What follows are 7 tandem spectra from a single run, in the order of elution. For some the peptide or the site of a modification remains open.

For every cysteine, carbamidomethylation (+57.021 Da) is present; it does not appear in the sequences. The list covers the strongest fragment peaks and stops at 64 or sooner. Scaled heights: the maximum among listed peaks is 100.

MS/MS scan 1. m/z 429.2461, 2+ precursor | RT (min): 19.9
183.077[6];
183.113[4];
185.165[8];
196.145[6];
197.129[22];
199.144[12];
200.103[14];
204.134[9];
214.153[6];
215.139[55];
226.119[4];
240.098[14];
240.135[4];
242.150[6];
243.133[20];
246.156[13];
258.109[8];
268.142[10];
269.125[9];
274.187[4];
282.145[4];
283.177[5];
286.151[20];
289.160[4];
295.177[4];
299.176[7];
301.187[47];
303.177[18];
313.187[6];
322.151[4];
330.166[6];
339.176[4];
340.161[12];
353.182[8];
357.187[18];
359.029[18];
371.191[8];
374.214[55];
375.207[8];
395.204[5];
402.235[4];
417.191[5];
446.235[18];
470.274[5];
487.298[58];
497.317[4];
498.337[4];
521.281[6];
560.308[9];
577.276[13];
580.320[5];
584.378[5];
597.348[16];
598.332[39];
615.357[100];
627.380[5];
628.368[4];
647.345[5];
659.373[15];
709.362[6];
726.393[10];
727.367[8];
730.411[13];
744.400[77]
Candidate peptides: {"IEQLAQR": "90%"}
Precursor mass error: +1.1 ppm
Observed mass: 856.478 Da
Residues the ladder does not order: Q6-R7
Peak assignments:
183.077[6] [?];
183.113[4] [?];
185.165[8] [?];
196.145[6] [?];
197.129[22] [?];
199.144[12] [?];
200.103[14] [internal AQ];
204.134[9] [?];
214.153[6] [internal QL-CO];
215.139[55] [a2];
226.119[4] [?];
240.098[14] [internal EQ-H2O];
240.135[4] [?];
242.150[6] [internal QL];
243.133[20] [b2];
246.156[13] [?];
258.109[8] [internal EQ];
268.142[10] [?];
269.125[9] [?];
274.187[4] [?];
282.145[4] [?];
283.177[5] [?];
286.151[20] [y2-NH3];
289.160[4] [?];
295.177[4] [?];
299.176[7] [?];
301.187[47] [?];
303.177[18] [y2];
313.187[6] [internal QLA];
322.151[4] [?];
330.166[6] [?];
339.176[4] [?];
340.161[12] [?];
353.182[8] [b3-H2O];
357.187[18] [y3-NH3];
359.029[18] [?];
371.191[8] [b3];
374.214[55] [y3];
375.207[8] [?];
395.204[5] [?];
402.235[4] [?];
417.191[5] [?];
446.235[18] [?];
470.274[5] [y4-NH3];
487.298[58] [y4];
497.317[4] [?];
498.337[4] [?];
521.281[6] [?];
560.308[9] [?];
577.276[13] [?];
580.320[5] [?];
584.378[5] [?];
597.348[16] [?];
598.332[39] [y5-NH3];
615.357[100] [y5];
627.380[5] [?];
628.368[4] [?];
647.345[5] [?];
659.373[15] [?];
709.362[6] [?];
726.393[10] [y6-H2O];
727.367[8] [y6-NH3];
730.411[13] [?];
744.400[77] [y6]

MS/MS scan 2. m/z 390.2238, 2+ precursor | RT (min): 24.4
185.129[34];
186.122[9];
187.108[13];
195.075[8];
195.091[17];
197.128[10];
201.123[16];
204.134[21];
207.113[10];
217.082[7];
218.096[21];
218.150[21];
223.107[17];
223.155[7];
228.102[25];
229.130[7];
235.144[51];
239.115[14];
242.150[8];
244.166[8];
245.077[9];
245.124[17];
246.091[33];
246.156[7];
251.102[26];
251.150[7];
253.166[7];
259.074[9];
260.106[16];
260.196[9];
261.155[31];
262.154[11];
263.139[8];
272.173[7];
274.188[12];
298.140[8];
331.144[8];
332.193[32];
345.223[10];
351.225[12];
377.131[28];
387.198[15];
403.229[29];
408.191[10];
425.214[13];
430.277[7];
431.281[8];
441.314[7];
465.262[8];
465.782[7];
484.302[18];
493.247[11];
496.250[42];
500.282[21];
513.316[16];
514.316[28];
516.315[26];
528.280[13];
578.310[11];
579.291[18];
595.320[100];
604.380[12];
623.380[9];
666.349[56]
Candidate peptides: {"IAVAYSR": "90%"}
Precursor mass error: -0.9 ppm
Observed mass: 778.433 Da
Residues the ladder does not order: S6-R7
Peak assignments:
185.129[34] [b2];
186.122[9] [?];
187.108[13] [?];
195.075[8] [?];
195.091[17] [?];
197.128[10] [?];
201.123[16] [?];
204.134[21] [?];
207.113[10] [?];
217.082[7] [?];
218.096[21] [?];
218.150[21] [?];
223.107[17] [?];
223.155[7] [?];
228.102[25] [?];
229.130[7] [?];
235.144[51] [?];
239.115[14] [?];
242.150[8] [internal AVA];
244.166[8] [?];
245.077[9] [?];
245.124[17] [y2-NH3];
246.091[33] [?];
246.156[7] [?];
251.102[26] [?];
251.150[7] [?];
253.166[7] [?];
259.074[9] [?];
260.106[16] [?];
260.196[9] [?];
261.155[31] [?];
262.154[11] [y2];
263.139[8] [?];
272.173[7] [?];
274.188[12] [?];
298.140[8] [?];
331.144[8] [?];
332.193[32] [?];
345.223[10] [?];
351.225[12] [?];
377.131[28] [?];
387.198[15] [?];
403.229[29] [?];
408.191[10] [y3-NH3];
425.214[13] [y3];
430.277[7] [?];
431.281[8] [?];
441.314[7] [?];
465.262[8] [?];
465.782[7] [?];
484.302[18] [?];
493.247[11] [?];
496.250[42] [y4];
500.282[21] [b5-H2O];
513.316[16] [?];
514.316[28] [?];
516.315[26] [?];
528.280[13] [?];
578.310[11] [?];
579.291[18] [?];
595.320[100] [y5];
604.380[12] [?];
623.380[9] [?];
666.349[56] [y6]

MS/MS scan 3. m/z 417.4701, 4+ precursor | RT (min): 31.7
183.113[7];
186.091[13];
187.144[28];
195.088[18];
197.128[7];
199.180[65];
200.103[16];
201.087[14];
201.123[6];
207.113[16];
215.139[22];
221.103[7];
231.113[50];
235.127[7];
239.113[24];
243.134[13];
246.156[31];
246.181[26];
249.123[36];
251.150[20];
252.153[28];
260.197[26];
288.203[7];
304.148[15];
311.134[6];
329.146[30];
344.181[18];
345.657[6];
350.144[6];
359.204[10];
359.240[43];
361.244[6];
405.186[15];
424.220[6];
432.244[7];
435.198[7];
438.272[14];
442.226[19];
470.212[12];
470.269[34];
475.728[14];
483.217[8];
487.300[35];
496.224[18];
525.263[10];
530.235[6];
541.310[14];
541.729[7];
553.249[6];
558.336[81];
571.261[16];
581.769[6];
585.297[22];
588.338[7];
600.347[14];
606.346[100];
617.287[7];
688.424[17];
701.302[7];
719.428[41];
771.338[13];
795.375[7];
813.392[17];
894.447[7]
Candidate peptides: none found
Observed mass: 1665.851 Da

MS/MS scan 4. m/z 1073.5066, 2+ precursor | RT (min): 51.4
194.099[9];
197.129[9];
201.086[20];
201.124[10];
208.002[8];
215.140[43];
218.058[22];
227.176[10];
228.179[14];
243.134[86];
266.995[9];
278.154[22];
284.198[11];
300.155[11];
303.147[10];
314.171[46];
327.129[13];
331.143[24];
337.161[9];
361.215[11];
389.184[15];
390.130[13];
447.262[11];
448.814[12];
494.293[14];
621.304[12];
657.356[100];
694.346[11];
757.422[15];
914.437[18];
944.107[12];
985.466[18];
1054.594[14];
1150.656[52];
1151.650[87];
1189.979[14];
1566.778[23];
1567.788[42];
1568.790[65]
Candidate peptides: {"LEAEYDALQQAHQELEMK": "85%", "none of these": "15%"}
Precursor mass error: -2.9 ppm
Observed mass: 2144.999 Da
Residues the ladder does not order: L1-E2, E4-L8, H12-E16, M17-K18
Peak assignments:
194.099[9] [?];
197.129[9] [?];
201.086[20] [?];
201.124[10] [?];
208.002[8] [?];
215.140[43] [a2];
218.058[22] [?];
227.176[10] [?];
228.179[14] [?];
243.134[86] [b2];
266.995[9] [?];
278.154[22] [y2];
284.198[11] [?];
300.155[11] [internal DAL];
303.147[10] [?];
314.171[46] [b3];
327.129[13] [?];
331.143[24] [?];
337.161[9] [internal QAH];
361.215[11] [?];
389.184[15] [y3-H2O];
390.130[13] [?];
447.262[11] [?];
448.814[12] [?];
494.293[14] [?];
621.304[12] [y10 2+];
657.356[100] [?];
694.346[11] [?];
757.422[15] [?];
914.437[18] [y7];
944.107[12] [?];
985.466[18] [y8];
1054.594[14] [?];
1150.656[52] [?];
1151.650[87] [?];
1189.979[14] [?];
1566.778[23] [?];
1567.788[42] [?];
1568.790[65] [?]

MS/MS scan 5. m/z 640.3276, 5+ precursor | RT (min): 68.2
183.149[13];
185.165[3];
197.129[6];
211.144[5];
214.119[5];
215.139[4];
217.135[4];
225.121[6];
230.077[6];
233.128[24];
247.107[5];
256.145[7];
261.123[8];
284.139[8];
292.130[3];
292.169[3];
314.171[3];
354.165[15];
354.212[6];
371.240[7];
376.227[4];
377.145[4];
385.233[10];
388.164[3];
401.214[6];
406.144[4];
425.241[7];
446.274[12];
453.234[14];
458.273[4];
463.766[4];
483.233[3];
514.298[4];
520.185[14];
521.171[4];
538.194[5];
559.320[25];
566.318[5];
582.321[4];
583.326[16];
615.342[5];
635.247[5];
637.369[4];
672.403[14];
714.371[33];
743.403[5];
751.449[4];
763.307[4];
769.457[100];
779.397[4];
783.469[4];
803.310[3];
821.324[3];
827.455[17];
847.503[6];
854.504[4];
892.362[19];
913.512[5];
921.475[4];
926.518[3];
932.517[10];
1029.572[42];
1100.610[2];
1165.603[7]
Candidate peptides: unknown
Observed mass: 3196.602 Da
Some peaks fit a peptide that may have been co-isolated: QYMDPWAPYPLTSPVR (3+), giving b2 292.130, y3 371.240, y4 458.273, b4 538.194, y5 559.320, b5 635.247, y6 672.403, y7 769.457, b6 821.324, b7 892.362, y8 932.517, y9 1029.572, y10 1100.610

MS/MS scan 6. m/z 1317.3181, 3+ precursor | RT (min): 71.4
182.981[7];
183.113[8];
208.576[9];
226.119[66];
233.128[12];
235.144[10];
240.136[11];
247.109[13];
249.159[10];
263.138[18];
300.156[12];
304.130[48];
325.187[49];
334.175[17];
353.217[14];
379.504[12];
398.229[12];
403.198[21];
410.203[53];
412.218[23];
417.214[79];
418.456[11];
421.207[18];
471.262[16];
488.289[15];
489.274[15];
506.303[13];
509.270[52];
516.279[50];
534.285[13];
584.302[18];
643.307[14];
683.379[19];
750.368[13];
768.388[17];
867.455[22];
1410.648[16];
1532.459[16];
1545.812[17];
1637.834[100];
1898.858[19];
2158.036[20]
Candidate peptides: not identified
Observed mass: 3948.932 Da

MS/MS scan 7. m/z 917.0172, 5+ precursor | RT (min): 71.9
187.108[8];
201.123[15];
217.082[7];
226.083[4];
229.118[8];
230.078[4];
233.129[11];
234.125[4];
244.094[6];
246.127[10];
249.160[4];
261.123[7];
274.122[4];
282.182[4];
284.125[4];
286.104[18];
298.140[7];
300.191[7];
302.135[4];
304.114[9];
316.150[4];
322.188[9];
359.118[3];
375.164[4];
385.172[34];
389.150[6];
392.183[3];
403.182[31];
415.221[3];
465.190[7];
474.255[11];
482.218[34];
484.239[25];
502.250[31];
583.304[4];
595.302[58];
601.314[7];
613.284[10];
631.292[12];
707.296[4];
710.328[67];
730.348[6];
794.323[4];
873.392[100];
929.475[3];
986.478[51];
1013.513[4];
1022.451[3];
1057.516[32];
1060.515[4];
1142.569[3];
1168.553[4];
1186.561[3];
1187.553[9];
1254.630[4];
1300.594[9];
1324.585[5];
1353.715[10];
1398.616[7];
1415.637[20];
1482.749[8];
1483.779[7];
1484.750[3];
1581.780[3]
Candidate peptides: not identified
Observed mass: 4580.050 Da

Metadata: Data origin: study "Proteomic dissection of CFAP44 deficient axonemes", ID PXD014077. Sampled organism(s): Leishmania mexicana MHOM/GT/2001/U1103. The study asks how loss of the axonemal protein CFAP44 changes the protein composition of the Leishmania mexicana flagellar axoneme. Flagellar skeletons were purified from CFAP44 knockout promastigotes and the parental Cas9 T7 line and compared by label-free quantitative proteomics. Sample conditions: strain: MHOM/GT/2001/U1103 Cas9 T7; material: flagellar skeletons (axonemes) of promastigotes; genotype: parental (Cas9 T7); extract: detergent- and salt-insoluble flagellar skeleton fraction. Digestion was done with trypsin. MS/MS on Q Exactive, fragmentation by HCD.